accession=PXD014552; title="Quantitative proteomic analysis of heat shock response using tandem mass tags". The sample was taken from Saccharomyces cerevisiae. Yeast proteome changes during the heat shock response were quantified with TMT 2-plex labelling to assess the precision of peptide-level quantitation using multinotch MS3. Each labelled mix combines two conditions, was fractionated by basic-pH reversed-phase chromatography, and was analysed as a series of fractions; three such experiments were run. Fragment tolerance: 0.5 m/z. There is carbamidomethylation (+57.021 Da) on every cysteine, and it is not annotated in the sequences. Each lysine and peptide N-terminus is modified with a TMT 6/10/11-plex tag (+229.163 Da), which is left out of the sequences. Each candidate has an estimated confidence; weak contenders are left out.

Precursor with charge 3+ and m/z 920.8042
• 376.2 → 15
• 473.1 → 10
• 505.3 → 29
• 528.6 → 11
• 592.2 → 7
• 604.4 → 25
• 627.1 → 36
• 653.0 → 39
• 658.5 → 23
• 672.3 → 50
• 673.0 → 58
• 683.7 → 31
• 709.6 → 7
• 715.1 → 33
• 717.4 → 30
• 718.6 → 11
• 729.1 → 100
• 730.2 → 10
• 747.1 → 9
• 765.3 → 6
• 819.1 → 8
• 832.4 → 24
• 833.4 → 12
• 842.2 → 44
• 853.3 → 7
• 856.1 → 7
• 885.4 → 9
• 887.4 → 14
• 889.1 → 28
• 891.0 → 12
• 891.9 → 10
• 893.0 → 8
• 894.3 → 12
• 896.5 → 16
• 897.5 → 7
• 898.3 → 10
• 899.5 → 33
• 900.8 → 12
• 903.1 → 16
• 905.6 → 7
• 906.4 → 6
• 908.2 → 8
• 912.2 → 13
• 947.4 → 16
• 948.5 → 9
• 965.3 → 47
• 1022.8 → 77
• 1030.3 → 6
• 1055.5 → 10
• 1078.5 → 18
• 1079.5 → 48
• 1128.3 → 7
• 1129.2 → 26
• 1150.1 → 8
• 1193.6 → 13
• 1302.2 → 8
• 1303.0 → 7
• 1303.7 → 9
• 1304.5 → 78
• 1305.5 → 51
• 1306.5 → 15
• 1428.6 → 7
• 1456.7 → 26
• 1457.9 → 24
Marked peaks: y1 +K (376.2) | y2 +E (505.3) | y3 +V (604.4) | y4 +L (717.4) | y5 +D (832.4) | y6 +D (947.4) | y7 +M (1078.5) | y9 +PE (1304.5) | y9²⁺ (653.0) | y10²⁺ +I (709.6) | y12²⁺ +QC (853.3) | b6 (1055.5) | b6²⁺ (528.6) | b7²⁺ +Q (592.2) | b8²⁺ +C (672.3) | b9 +I (1456.7) | b9²⁺ (729.1) | b11²⁺ +PE (842.2) | b13²⁺ +MD (965.3) | b14²⁺ +D (1022.8) | b15²⁺ +L (1079.5) | b17²⁺ +VE (1193.6) | y4 isotope (718.6) | y5 isotope (833.4) | y6 isotope (948.5) | y9 isotope (1305.5)
Proposed sequence: TRYYLEQCIPEMDDLVEK
Assignment confidence: 99%
Alternative assignments: none
Elemental formula: C116[13C]8H196N26[15N]2O38S2 | Share of listed intensity explained: 59% | Protein match: U3 small nucleolar RNA-associated protein 6 (UTP6, Q02354) | Residues: 4-21 | Protein's organism: Saccharomyces cerevisiae | Order taken from the database: T1-E6, P10-E11